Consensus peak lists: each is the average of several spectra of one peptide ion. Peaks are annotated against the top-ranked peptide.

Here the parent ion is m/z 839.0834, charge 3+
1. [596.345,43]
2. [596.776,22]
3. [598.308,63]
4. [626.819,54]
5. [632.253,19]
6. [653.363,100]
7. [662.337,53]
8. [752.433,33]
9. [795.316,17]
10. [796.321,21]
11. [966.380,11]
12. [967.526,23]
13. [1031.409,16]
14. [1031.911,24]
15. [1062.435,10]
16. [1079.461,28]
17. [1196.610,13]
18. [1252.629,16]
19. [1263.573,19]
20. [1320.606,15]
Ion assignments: 596.345 y(5) | 653.363 y(6) | 752.433 y(7) | 967.526 y(9) | 598.308 y(11)^2 | 1252.629 y(12) | 626.819 y(12)^2 | 662.337 y(13)^2 | 632.253 b(6) | 795.316 b(7) | 966.380 b(10) | 1079.461 b(11) | 1263.573 b(13) | 1320.606 b(14) | 1062.435 b(11)-NH3
Likeliest peptide: SQSSNQYGGGLLAGPMQSVGPQVPR 90%
Modified residues: none | Theoretical neutral mass: 2514.2285 Da | Matched intensity: 84% | Bond coverage: 11 of 24

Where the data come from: Derived from Zea mays. Fragmentation was done with CID.